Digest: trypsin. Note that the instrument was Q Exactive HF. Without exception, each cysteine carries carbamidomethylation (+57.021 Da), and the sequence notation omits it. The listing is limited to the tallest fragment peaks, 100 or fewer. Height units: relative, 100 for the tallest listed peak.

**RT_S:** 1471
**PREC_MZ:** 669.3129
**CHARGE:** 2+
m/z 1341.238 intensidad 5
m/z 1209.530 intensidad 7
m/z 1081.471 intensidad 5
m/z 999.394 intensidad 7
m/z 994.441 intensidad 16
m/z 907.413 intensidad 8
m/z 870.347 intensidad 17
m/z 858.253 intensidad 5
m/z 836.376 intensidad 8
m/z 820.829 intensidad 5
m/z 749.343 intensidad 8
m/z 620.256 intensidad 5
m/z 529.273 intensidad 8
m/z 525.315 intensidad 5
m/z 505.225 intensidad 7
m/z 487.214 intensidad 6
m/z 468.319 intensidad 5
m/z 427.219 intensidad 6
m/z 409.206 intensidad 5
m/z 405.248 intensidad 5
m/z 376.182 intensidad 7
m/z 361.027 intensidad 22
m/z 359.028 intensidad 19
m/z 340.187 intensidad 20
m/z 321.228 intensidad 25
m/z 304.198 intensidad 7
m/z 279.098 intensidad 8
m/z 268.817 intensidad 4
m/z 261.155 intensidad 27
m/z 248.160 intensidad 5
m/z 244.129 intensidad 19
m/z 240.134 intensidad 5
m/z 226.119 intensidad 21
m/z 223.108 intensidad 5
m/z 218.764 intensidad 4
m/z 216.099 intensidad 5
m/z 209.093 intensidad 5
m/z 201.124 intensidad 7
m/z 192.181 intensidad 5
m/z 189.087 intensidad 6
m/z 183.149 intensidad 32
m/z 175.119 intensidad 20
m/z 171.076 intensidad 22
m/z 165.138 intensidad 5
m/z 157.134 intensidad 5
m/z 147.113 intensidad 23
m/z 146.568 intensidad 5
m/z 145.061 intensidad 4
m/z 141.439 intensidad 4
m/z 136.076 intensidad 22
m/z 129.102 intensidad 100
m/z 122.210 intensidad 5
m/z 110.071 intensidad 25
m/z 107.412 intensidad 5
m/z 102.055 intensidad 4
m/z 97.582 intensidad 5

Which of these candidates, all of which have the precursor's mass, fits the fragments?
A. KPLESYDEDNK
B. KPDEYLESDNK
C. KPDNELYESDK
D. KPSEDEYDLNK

Option A. Matched fragment ions of the b and y series: 8 for A, 4 for B, 2 for C and 3 for D.

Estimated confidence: high
Fragment ions: 129.102 [y1-H2O]; 261.155 [y2]; 321.228 [b3-H2O]; 147.113 [y1]; 136.076 [imm Y]; 340.187 [PLE internal]; 244.129 [y2-NH3]; 870.347 [y7]; 999.394 [y8]; 376.182 [y3]; 505.225 [y4]; 1209.530 [y10]; 487.214 [y4-H2O]; 427.219 [PLES internal]; 620.256 [y5]; 102.055 [imm E]